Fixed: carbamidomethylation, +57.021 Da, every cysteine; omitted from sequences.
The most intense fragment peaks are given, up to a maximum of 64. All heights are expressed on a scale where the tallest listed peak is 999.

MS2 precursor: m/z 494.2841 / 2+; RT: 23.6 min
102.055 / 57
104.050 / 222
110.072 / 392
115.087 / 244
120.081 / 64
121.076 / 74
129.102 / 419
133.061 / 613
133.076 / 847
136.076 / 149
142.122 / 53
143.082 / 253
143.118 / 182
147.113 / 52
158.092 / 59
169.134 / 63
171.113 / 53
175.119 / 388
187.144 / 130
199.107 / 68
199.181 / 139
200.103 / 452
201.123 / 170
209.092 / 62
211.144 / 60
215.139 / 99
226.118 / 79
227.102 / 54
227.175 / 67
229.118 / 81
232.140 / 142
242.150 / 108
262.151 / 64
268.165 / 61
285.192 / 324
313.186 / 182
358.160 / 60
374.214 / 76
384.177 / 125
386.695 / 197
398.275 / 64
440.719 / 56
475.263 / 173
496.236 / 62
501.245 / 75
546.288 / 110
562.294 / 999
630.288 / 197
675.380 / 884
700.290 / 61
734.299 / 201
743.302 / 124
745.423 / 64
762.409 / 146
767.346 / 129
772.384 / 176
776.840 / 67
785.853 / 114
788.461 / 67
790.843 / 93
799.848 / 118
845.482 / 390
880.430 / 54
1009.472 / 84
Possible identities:
* AAGLLSTAQR | 0.99
Calculated mass: 986.5509 Da | Explained intensity: 40% | Organism: Mycobacterium tuberculosis | Stretches of unproven order: A8-Q9
Ion assignments: y5 = 562.294, y6 = 675.380, b3 = 200.103, y8 = 845.482, y1 = 175.119, a4 = 285.192, b2 = 143.082, a2 = 115.087, b4 = 313.186, y4 = 475.263, int AGL = 242.150, y3 = 374.214, y7 = 788.461, y1-NH3 = 158.092

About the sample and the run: The study's record names Homo sapiens and Mycobacterium tuberculosis H37Rv. The proteins underwent trypsin digestion. MS instrument: Q Exactive HF-X.